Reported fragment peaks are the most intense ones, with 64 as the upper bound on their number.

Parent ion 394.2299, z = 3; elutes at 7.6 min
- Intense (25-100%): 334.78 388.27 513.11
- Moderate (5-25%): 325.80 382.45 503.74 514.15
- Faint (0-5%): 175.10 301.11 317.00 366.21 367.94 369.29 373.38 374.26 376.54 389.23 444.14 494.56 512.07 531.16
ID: (+229.16)-APDHSLRR
Assignment confidence: 98%
Lower-ranked matches: none close
Monoisotopic mass: 1179.6675 Da
Precursor mass error: +0.3 ppm
Backbone bonds with an ion: 5 of 7
From protein: Tubulin-folding cofactor B (Tbcb, Q9D1E6)
Taxon: Mus musculus
Order not fixed by the main ion series: P2-D3, L6-R7
Marked peaks: 175.10 is y1; 444.14 is y3; 531.16 is y4; 334.78 is y5 2+; 301.11 is b1; 513.11 is b3; 503.74 is b7 2+; 325.80 is b4 2+ or y5-H2O 2+; 388.27 is parent-H2O 3+

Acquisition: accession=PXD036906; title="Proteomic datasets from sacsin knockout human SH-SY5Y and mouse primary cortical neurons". Sampled organism(s): Mus musculus. Digestion of the proteins employed trypsin. The fragments were produced by CID. Low-resolution MS/MS; allow 0.5 m/z on fragment masses.